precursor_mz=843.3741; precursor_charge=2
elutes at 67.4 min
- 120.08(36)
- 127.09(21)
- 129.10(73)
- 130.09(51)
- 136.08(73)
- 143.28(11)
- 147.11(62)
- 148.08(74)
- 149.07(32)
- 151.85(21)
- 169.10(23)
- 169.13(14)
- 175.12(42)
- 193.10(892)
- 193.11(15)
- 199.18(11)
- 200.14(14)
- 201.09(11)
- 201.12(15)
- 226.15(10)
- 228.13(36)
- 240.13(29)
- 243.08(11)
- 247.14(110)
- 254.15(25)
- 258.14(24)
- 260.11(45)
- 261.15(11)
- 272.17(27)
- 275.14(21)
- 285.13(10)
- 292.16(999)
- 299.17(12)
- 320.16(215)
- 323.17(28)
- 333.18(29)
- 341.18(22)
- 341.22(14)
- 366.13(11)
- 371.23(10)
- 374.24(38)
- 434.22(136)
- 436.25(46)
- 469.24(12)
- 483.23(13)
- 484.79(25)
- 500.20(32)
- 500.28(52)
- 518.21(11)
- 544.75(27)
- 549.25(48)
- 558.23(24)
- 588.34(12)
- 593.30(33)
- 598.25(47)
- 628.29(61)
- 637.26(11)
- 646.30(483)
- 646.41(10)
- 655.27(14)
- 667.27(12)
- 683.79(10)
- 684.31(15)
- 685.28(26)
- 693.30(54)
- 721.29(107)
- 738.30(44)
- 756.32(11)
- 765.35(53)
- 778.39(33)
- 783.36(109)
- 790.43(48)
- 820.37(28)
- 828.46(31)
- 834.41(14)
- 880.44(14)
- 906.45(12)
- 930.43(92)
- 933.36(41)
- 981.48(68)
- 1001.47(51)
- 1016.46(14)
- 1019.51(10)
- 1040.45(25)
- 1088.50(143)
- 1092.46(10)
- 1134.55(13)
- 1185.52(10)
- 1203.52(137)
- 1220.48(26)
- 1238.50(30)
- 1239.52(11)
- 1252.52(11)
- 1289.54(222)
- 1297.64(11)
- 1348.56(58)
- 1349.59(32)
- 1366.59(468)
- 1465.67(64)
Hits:
- (+57.02)-YVYDSAFHPDTGEK, probability 85%
- anything else, probability 15%
Monoisotopic mass: 1684.7369 Da; Precursor mass error: -1.9 ppm; Explained intensity: 72%; Bond coverage: 12 of 13; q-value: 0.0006; Observed mass: 1684.734 Da; Order not shown by the fragments: G12-E13
Identified fragments:
F immonium 120.08
y_1-H2O 129.10
y_1-NH3 130.09
Y immonium 136.08
y_1 147.11
a_1 193.10
y_2-H2O 258.14
int(FH) 285.13
a_2 292.16
b_2 320.16
y_3 333.18
int(YDS) 366.13
y_4 434.22
b_3 483.23
int(PDTGE) 500.20
y_10++ 544.75
y_5 549.25
b_4 598.25
y_6-H2O 628.29
y_6 646.30
b_5-H2O 667.27
y_12++ 683.79
b_5 685.28
b_6-H2O 738.30
b_6 756.32
y_7-H2O 765.35
y_7 783.36
y_8 930.43
y_9 1001.47
b_8 1040.45
y_10 1088.50
y_11-H2O 1185.52
y_11 1203.52
b_10 1252.52
y_12-H2O 1348.56
y_12 1366.59
y_13 1465.67

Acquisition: Sample species: Mus musculus. Sample conditions: genotype: wild type. The enzyme used for digestion was trypsin. Mass spectrometer: Q Exactive Plus. Fragmentation method: HCD.